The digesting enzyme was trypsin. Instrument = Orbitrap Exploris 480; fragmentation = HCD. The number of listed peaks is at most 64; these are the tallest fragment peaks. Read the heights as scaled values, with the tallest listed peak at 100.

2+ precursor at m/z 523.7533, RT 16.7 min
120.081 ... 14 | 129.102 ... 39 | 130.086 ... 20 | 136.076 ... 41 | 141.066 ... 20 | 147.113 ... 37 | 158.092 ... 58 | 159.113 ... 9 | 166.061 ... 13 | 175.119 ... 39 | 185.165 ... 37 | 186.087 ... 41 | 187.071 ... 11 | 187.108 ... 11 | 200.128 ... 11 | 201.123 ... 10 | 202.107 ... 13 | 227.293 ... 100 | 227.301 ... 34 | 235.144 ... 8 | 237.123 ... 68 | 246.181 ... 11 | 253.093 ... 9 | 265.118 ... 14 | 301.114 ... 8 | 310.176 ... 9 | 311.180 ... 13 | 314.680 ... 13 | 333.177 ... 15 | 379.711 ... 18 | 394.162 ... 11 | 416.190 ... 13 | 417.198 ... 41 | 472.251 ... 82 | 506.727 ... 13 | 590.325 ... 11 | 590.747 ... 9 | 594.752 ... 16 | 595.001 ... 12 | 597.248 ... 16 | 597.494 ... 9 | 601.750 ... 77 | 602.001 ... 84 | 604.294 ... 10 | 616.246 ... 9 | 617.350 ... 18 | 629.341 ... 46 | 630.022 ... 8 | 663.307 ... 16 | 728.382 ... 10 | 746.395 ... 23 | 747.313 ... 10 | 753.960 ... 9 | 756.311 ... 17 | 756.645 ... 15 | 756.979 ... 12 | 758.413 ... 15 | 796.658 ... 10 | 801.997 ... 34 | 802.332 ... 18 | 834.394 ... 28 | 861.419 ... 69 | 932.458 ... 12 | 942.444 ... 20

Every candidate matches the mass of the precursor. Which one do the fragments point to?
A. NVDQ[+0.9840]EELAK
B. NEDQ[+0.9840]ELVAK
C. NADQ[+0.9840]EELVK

Answer: C (NADQ[+0.9840]EELVK).

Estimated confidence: 99%
Interpreted peaks: 147.11 y1; 246.18 y2; 617.35 y5; 746.40 y6; 861.42 y7; 932.46 y8; 186.09 b2; 301.11 b3; 129.10 y1-H2O; 130.09 y1-NH3; 728.38 y6-H2O; 158.09 a2